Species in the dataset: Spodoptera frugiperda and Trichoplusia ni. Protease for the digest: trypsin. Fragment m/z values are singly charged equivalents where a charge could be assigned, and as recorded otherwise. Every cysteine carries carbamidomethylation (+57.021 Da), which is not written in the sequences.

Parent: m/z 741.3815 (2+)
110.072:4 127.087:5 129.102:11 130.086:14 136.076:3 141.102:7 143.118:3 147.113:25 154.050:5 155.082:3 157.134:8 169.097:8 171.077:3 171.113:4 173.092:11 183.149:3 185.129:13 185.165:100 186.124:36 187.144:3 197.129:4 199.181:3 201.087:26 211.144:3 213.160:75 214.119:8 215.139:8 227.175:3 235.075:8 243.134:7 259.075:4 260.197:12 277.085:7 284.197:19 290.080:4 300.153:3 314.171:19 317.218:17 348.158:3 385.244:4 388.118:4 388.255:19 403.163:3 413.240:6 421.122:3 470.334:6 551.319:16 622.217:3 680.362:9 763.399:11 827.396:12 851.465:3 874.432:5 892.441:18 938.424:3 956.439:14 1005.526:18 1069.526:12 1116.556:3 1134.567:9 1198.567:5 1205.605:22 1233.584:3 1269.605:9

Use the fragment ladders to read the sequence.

Given a precursor m/z of 741.3815 and a charge of 2+, the neutral mass equals 1480.748 Da.

y series (read from the C-terminus; start 19.018, water plus a proton):
y1 147.113: +128.095 = K
y2 260.197: +113.084 = L/I
y3 317.218: +57.021 = G
y4 388.255: +71.037 = A
y5 551.319: +163.064 = Y
y6 680.362: +129.043 = E
y7 827.396: +147.034 = M(+15.99)
y8 956.439: +129.043 = E
y9 1069.526: +113.087 = L/I
y10 1198.567: +129.041 = E
y11 1269.605: +71.038 = A
Last y ion to MH+: 212.15 = a gap that could be L/I + V

b series, read from the N-terminus, starting from a proton (1.007):
b2 213.160: +212.153 = a gap that could be L/I + V
b3 284.197: +71.037 = A
b4 413.240: +129.043 = E

What the steps support is {212.153}AELEM[Oxidation]EYAGLK; they leave the rest open. L stands for leucine or isoleucine, which have the same mass.

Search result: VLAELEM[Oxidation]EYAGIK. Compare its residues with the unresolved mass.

VL weighs 212.152, for the gap of 212.153.
Its calculated mass is 1480.748 Da, and the precursor gives 1480.748.

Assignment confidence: 99%
Marked peaks:
y1-H2O 129.102
y1-NH3 130.086
immonium Y 136.076
int GI-CO 143.118
y1 147.113
int LA-CO 157.134
int GI 171.113
int AE-CO 173.092
int LA 185.129
a2 185.165
int AE 201.087
b2 213.160
int EL-CO 215.139
int EL 243.134
int EM[Oxidation]-H2O 259.075
y2 260.197
int EM[Oxidation] 277.085
b3 284.197
int LAE 314.171
y3 317.218
a4 385.244
y4 388.255
b4 413.240
y5 551.319
y6 680.362
y7-CH4SO 763.399
y7 827.396
y8-CH4SO 892.441
y8-H2O 938.424
y8 956.439
y9-CH4SO 1005.526
y9 1069.526
y10-CH4SO 1134.567
y10 1198.567
y11-CH4SO 1205.605
y11 1269.605